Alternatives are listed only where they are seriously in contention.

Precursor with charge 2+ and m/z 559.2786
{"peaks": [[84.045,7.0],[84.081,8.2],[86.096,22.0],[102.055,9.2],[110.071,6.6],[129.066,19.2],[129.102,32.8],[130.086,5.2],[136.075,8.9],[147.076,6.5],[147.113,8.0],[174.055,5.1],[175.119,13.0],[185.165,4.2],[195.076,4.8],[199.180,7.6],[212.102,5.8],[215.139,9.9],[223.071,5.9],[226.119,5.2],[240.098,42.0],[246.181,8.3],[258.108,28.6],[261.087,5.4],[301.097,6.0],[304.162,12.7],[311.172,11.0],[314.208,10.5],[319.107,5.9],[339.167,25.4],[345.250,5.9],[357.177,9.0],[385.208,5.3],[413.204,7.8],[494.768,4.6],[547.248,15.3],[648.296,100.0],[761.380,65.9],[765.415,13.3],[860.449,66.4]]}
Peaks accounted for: none
Peptide: not identified
Observed mass: 1116.543 Da

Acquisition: Source species: Borreliella burgdorferi. Recorded for this sample: run type: fraction series; strain: B31-5A4; extract: total proteome, high pH reversed-phase fractionation; fraction: fraction 4.